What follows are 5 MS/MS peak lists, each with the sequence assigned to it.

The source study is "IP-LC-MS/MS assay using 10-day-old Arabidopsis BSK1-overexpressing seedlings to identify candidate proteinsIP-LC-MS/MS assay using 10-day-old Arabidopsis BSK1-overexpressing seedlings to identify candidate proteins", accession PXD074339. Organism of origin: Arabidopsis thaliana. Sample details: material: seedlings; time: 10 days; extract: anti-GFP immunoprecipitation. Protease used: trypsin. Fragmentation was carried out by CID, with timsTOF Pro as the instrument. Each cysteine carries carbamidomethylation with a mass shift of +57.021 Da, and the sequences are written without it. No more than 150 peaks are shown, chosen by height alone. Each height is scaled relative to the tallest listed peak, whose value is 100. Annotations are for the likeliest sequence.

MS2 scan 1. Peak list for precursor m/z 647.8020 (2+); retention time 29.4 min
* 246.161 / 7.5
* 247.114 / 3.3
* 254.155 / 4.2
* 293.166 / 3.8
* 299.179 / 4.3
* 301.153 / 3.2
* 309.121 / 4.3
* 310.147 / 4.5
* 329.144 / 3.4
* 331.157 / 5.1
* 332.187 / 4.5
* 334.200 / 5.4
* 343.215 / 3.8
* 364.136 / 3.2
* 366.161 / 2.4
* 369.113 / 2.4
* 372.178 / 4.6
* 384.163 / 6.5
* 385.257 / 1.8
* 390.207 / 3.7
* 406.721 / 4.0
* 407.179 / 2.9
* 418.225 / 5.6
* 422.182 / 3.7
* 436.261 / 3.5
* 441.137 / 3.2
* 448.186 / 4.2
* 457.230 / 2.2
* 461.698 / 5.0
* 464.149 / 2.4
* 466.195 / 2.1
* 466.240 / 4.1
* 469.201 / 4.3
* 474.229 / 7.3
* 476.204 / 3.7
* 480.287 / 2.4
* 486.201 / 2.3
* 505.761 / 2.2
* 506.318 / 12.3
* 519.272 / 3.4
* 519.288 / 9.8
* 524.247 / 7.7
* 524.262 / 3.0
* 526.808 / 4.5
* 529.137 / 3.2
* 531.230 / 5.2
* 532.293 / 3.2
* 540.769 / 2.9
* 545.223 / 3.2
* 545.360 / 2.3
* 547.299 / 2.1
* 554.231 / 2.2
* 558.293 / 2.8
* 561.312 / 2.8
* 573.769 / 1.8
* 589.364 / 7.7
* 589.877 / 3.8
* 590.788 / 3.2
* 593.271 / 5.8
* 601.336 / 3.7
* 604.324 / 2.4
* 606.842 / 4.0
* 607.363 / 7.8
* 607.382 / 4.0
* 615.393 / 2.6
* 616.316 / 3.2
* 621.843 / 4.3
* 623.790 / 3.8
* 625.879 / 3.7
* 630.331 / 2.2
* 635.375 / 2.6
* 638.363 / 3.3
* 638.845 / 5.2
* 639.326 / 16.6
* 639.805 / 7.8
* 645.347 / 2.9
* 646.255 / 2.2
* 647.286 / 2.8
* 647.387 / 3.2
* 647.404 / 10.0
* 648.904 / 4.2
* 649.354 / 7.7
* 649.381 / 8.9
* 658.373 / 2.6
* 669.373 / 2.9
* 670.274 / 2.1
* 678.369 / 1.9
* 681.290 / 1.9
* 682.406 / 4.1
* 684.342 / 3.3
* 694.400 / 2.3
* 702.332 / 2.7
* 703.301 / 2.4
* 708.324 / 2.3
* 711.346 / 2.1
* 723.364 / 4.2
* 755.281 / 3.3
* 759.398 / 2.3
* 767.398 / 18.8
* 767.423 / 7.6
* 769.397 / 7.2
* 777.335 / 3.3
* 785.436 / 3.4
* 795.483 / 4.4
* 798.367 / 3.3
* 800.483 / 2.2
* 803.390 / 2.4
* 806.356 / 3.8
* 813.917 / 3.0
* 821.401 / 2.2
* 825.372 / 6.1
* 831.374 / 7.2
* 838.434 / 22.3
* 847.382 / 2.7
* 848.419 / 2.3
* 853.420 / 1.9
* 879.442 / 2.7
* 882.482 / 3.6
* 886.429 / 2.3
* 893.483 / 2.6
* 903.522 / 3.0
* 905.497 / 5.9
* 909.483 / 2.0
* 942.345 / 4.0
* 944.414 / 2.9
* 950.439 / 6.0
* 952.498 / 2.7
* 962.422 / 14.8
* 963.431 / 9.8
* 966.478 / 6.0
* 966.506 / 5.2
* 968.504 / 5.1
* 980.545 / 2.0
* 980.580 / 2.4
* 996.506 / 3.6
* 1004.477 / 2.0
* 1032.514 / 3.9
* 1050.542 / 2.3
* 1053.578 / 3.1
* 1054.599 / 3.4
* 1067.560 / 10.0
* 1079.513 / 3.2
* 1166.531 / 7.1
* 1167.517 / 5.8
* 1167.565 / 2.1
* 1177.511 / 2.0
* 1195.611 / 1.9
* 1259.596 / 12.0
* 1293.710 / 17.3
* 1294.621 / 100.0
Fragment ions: y4 at 593.271 | y6 +ID at 821.401 | y7 +E at 950.439 | b4 at 474.229 | b6 +ID at 702.332 | b7 +E at 831.374 | b8 +M at 962.422 | y6-H2O at 803.390 | y8-H2O(2+) at 531.230 | b7-H2O(2+) at 407.179 | b8-H2O at 944.414 | b8+i at 963.431
Best hit: KSEEIDEMWK, probability 90%
Calculated monoisotopic mass: 1293.5911 Da

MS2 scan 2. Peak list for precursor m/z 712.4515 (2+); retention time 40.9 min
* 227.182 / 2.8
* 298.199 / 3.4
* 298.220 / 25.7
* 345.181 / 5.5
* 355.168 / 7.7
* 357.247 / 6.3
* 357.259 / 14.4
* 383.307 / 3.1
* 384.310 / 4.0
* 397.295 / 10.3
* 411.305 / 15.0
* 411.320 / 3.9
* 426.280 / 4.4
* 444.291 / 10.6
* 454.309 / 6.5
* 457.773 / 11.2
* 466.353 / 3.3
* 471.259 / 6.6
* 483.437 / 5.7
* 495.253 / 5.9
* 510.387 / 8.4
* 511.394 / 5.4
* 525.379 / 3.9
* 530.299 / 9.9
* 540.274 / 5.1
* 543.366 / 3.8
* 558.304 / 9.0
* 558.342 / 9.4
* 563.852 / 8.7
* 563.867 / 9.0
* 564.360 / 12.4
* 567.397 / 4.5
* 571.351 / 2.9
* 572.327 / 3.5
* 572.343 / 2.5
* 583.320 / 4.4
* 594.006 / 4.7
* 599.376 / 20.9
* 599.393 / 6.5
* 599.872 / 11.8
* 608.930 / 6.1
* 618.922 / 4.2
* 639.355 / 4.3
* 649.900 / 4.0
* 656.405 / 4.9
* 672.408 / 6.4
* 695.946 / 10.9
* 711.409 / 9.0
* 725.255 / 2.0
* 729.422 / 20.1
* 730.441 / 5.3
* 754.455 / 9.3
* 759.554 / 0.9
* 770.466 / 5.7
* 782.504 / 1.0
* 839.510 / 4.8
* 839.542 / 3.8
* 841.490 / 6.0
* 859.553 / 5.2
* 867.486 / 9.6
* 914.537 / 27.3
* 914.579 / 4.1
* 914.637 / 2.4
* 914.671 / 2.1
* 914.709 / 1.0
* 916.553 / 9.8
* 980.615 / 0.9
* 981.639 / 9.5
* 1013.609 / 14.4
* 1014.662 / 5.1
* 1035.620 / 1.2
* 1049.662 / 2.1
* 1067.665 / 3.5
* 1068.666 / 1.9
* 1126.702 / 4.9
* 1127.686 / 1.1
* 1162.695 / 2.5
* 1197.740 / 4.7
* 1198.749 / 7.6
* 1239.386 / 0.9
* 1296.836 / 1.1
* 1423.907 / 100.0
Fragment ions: y3 +PLK at 357.247 | y4 +S at 444.291 | y5 +V at 543.366 | y6 +E at 672.408 | y7 +G at 729.422 | y9 +GK at 914.537 | y9(2+) at 457.773 | y10 +V at 1013.609 | y11 +L at 1126.702 | y11(2+) at 563.852 | y12 +A at 1197.740 | y12(2+) at 599.376 | b2 +LI at 227.182 | b3 +A at 298.220 | b4 +L at 411.305 | b6 +VG at 567.397 | b10 at 980.615 | b11 +S at 1067.665 | y4-H2O at 426.280 | y8-H2O at 839.510 | b11-H2O at 1049.662 | a4 at 383.307 | parent at 1423.907 | y12(2+)+i at 599.872 | b11+i at 1068.666
Best hit: LIALVGKGEVSPLK, probability 99%
Calculated monoisotopic mass: 1422.8810 Da

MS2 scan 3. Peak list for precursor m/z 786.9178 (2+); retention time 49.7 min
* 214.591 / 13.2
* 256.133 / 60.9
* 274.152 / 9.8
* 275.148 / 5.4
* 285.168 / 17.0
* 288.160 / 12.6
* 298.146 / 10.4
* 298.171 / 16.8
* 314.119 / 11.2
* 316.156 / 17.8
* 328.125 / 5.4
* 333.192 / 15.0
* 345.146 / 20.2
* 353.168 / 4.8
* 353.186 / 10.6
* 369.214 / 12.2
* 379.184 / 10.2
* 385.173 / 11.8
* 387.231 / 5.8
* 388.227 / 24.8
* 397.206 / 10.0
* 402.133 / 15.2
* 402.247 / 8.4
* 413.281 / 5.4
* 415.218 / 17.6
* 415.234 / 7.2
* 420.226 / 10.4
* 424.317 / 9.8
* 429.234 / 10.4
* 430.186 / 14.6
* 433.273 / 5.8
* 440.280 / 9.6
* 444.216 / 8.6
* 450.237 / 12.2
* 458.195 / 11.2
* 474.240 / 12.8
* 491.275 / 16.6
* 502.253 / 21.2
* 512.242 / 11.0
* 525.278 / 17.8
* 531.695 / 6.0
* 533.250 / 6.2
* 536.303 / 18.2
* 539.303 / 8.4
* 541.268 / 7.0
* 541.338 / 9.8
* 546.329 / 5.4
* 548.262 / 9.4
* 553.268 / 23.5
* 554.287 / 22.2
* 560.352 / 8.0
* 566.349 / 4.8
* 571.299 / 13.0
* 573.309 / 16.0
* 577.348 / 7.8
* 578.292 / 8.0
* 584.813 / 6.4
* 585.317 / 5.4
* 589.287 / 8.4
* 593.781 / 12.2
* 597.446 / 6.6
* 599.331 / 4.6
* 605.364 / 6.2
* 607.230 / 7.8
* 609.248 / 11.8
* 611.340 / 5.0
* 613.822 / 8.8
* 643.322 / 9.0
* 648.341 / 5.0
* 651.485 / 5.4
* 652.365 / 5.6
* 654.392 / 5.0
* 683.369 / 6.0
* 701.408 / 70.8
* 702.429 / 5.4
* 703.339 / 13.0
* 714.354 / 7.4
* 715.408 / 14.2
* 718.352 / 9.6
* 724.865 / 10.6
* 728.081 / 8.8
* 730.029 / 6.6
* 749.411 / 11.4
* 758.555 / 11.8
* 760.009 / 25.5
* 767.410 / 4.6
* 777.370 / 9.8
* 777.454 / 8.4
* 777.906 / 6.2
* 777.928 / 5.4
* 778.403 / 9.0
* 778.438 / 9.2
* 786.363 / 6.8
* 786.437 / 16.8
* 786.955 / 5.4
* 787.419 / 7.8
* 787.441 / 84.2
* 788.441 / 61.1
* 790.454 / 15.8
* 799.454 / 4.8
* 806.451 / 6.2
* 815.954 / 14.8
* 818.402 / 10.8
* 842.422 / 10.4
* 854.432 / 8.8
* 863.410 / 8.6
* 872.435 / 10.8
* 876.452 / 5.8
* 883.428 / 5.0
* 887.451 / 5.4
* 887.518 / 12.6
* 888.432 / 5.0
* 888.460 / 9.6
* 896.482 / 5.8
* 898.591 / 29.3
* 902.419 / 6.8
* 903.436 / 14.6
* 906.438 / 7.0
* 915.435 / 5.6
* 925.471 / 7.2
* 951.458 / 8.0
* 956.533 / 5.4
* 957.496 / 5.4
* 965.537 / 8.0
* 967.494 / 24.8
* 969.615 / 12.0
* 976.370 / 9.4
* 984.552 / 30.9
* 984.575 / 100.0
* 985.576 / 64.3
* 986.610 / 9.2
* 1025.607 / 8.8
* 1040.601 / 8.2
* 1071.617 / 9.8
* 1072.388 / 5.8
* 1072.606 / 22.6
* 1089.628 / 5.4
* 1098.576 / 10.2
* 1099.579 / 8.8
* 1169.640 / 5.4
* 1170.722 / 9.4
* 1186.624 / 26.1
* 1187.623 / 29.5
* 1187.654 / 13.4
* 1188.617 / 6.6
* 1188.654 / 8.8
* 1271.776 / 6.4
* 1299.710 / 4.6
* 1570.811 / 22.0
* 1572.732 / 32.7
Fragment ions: y2 +WK at 333.192 | y3 +S at 420.226 | y6 +PIA at 701.408 | y8 +VS at 887.518 | y9 +P at 984.552 | y10(2+) +S at 536.303 | y11 +D at 1186.624 | y12 +L at 1299.710 | b4 at 387.231 | b5 +D at 502.253 | b6 +S at 589.287 | b9 +PVS at 872.435 | y4-NH3 at 474.240 | y11-H2O(2+) at 584.813 | b3-H2O at 256.133 | b4-H2O at 369.214 | b8-H2O at 767.410 | b9-H2O at 854.432 | parent-H2O(2+) at 777.906 | parent-NH3(2+) at 778.403 | internal SVLD at 415.218 | y11-H2O(2+)+i at 585.317 | y11+i at 1187.623 | y11+2i at 1188.617
Best hit: SSVLDSPVSPIASWK, probability 90%
Calculated monoisotopic mass: 1571.8195 Da

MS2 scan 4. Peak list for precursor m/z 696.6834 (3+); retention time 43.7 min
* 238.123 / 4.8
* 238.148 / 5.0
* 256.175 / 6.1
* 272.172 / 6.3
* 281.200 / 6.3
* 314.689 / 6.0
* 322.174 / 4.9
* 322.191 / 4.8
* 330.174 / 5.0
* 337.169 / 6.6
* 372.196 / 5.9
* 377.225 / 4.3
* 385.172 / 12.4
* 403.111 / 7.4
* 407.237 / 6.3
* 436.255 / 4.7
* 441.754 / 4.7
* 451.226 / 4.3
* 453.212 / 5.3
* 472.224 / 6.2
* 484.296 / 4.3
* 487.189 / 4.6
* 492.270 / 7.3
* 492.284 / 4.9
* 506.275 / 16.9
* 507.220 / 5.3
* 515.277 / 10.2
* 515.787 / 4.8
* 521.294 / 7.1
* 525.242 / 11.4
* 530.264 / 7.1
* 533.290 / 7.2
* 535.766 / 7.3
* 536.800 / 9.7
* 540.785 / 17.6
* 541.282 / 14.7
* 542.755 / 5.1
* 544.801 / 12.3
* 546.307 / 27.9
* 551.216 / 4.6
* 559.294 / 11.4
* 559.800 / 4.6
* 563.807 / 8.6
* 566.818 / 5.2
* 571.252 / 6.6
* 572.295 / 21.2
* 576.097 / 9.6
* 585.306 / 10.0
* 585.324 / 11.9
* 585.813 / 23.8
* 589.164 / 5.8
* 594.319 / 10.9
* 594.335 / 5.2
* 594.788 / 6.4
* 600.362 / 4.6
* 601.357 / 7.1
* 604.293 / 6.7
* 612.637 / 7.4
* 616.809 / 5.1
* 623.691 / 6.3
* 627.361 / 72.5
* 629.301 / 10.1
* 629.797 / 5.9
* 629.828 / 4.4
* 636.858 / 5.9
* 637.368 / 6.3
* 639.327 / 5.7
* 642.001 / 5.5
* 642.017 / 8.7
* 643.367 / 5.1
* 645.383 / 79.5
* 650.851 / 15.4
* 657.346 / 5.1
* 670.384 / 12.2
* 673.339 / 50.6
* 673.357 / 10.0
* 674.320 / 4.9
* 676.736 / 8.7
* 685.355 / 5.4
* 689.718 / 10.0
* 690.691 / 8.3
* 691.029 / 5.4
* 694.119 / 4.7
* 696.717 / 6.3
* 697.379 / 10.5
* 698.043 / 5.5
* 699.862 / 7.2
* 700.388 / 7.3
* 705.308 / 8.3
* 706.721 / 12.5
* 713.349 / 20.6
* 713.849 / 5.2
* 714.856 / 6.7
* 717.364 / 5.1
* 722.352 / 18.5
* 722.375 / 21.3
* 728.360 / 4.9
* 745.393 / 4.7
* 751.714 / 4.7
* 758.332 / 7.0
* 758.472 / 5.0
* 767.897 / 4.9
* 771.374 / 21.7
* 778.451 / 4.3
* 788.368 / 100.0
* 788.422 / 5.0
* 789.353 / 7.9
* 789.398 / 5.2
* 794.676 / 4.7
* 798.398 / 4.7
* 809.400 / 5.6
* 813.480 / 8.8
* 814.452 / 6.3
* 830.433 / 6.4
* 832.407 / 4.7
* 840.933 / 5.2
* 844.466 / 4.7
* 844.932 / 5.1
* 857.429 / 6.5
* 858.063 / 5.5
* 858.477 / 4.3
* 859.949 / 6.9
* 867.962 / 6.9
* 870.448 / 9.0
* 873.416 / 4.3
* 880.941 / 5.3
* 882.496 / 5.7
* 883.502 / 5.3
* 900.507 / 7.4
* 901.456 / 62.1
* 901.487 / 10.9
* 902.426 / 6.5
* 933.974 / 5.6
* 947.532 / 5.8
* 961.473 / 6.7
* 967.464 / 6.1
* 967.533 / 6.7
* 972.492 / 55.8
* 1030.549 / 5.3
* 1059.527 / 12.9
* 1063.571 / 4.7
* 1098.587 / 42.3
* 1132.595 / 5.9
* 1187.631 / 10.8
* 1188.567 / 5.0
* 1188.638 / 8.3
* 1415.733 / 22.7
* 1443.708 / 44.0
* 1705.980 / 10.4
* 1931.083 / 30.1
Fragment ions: y2 +FR at 322.191 | y4 +SY at 572.295 | y5 +T at 673.339 | y5(2+) at 337.169 | y6 +D at 788.368 | y7 +I at 901.456 | y7(2+) at 451.226 | y8 +A at 972.492 | y9 +S at 1059.527 | y9(2+) at 530.264 | y10 +E at 1188.567 | y10(2+) at 594.788 | y13 +PAS at 1443.708 | y13(2+) at 722.352 | y16(2+) +AFV at 880.941 | b5 at 546.307 | b6 +V at 645.383 | b8 +PA at 813.480 | b8(2+) at 407.237 | b9 +S at 900.507 | b10(2+) +E at 515.277 | b12 +SA at 1187.631 | b12(2+) at 594.319 | b13(2+) +I at 650.851 | b14 +D at 1415.733 | y11-H2O(2+) at 629.301 | y13-H2O(2+) at 713.349 | b9-H2O at 882.496 | b9-H2O(2+) at 441.754 | b10-H2O(2+) at 506.275 | b11-H2O at 1098.587 | b12-H2O(2+) at 585.306 | b14-NH3(2+) at 699.862 | parent-H2O(3+) at 690.691 | y11-H2O(2+)+i at 629.797 | parent-H2O(3+)+i at 691.029 | y13-H2O(2+)+i at 713.849 | b9-H2O+i at 883.502 | b12+i at 1188.638
Best hit: QKAAFVPASESAIDTSYFR, probability 99%
Calculated monoisotopic mass: 2087.0324 Da

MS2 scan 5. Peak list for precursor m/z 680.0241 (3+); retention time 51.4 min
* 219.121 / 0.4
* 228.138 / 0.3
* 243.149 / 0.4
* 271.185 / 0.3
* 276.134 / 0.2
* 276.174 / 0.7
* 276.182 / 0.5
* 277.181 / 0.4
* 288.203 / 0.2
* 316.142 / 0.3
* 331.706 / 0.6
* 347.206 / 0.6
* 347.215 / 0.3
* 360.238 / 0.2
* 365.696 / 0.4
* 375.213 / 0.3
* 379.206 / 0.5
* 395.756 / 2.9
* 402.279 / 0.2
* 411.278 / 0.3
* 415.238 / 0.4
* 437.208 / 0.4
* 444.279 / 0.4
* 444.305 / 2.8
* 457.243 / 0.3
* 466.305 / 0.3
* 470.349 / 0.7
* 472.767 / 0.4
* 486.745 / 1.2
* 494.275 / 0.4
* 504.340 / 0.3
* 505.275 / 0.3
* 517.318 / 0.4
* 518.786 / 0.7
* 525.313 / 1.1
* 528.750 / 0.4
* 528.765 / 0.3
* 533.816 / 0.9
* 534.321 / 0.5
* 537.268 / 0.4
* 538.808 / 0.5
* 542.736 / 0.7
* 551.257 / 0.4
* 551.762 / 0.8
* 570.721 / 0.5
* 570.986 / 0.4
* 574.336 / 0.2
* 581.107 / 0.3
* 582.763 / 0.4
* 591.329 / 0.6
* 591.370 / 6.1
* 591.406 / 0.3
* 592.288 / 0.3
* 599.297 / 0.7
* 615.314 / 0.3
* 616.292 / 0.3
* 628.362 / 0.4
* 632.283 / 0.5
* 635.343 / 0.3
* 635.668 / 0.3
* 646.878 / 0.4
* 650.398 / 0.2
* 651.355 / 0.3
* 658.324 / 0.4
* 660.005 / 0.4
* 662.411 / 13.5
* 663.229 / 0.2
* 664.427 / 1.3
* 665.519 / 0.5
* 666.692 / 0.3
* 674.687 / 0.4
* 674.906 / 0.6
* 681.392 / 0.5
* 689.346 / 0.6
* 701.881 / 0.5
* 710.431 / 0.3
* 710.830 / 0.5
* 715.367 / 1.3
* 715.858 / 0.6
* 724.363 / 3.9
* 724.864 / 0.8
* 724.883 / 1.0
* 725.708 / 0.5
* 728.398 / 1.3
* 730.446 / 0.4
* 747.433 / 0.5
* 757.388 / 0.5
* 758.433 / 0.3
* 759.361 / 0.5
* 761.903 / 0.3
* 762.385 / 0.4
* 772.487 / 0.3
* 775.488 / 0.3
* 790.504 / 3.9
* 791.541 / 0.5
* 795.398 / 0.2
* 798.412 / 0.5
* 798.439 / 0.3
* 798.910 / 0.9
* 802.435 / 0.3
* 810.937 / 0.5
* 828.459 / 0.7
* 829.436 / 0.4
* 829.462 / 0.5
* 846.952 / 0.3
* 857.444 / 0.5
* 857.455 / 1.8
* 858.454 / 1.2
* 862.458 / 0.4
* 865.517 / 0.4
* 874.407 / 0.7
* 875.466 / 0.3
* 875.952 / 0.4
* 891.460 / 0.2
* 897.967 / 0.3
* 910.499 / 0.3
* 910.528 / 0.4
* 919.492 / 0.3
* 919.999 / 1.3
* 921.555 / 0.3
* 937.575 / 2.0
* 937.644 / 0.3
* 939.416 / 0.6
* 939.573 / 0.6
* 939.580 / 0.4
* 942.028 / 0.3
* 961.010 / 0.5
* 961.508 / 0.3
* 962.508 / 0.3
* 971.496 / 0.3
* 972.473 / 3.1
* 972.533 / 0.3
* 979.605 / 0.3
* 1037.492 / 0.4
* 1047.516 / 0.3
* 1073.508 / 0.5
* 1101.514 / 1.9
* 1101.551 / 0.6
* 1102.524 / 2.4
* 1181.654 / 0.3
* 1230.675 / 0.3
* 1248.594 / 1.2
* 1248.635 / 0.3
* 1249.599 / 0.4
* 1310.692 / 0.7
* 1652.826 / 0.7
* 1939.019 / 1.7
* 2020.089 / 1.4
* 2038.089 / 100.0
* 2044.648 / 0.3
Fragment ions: y2 +LR at 288.203 | y4 +GV at 444.305 | y5 +F at 591.370 | y6 +A at 662.411 | y6(2+) at 331.706 | y7 +K at 790.504 | y7(2+) at 395.756 | y8 +F at 937.575 | y9(2+) +E at 533.816 | y10 +D at 1181.654 | y10(2+) at 591.329 | y11 +E at 1310.692 | y15(2+) at 919.492 | y16 +T at 1939.019 | b5 at 615.314 | b6 +L at 728.398 | b7 +E at 857.444 | b8 +D at 972.473 | b8(2+) at 486.745 | b9 +E at 1101.514 | b9(2+) at 551.257 | b10 +F at 1248.594 | b12(2+) +KA at 724.363 | b15(2+) +FGV at 875.952 | y2-NH3 at 271.185 | y5-NH3 at 574.336 | y15-H2O(2+) at 910.499 | y16-H2O(2+) at 961.010 | b10-NH3(2+) at 616.292 | b12-H2O(2+) at 715.367 | b12-NH3(2+) at 715.858 | parent at 2038.089 | internal FKA at 347.215 | y9(2+)+i at 534.321 | b12(2+)+i at 724.864 | y16-H2O(2+)+i at 961.508 | b9+i at 1102.524 | b10+i at 1249.599
Best hit: VTERELEDEFKAFGVLR, probability 90%
Calculated monoisotopic mass: 2037.0531 Da